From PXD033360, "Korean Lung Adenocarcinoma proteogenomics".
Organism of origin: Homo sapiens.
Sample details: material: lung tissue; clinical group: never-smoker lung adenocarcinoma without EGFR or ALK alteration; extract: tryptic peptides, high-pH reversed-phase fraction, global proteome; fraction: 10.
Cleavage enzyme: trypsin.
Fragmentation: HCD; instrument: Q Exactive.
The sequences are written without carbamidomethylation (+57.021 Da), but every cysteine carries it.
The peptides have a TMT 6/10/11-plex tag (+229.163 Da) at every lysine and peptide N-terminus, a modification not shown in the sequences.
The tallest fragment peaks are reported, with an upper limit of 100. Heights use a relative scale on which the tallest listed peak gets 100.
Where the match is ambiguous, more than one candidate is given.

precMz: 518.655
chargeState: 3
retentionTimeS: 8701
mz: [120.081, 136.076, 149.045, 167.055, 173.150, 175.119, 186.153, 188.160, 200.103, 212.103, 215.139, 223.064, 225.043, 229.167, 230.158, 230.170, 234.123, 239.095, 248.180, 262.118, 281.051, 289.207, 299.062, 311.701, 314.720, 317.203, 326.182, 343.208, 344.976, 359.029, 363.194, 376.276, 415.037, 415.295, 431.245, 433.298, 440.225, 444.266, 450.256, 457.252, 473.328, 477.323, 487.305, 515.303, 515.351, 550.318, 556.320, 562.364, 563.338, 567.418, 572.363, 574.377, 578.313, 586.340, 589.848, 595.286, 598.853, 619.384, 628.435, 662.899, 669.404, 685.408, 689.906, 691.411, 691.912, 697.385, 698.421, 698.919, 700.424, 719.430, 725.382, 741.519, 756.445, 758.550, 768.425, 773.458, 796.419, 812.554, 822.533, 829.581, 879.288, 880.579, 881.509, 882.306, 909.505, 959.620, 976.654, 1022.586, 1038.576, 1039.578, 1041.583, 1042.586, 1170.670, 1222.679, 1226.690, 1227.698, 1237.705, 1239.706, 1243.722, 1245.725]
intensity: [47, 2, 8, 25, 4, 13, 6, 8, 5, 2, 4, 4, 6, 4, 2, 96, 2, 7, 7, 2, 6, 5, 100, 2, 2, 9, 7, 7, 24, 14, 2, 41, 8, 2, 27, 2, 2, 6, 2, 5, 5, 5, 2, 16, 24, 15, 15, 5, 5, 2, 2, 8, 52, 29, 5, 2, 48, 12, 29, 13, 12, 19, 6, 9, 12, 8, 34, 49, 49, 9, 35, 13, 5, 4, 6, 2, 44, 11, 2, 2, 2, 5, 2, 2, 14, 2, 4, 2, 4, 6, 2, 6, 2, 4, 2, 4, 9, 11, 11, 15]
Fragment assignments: imm F (120.081), intact tag (230.170), a1 (289.207), y3-17^2+ (314.720), b1 (317.203), y1 (376.276), y5^2+ (415.295), b2 (431.245), y2-17 (515.351), a3 (550.318), y7^2+ (562.364), b3 (578.313), b8^2+ (589.848), y8^2+ (619.384), y3-17 (628.435), a4 (697.385), b4 (725.382), y4-17 (741.519), y4 (758.550), a5 (768.425), b5 (796.419), y5-17 (812.554), y5 (829.581), a6 (881.509), b6 (909.505), y6-17 (959.620), y6 (976.654), b7 (1022.586)
Proposed peptide: SNFFAIIRK [secure, 99%]
PTMs: only the fixed ones
Elemental formula: C68[13C]8H122N16[15N]2O16
Theoretical neutral mass: 1552.9495 Da
Explained intensity: 41%
Cleavages seen: 8 of 8
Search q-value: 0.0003
Protein's organism: Homo sapiens
Order taken from the database: none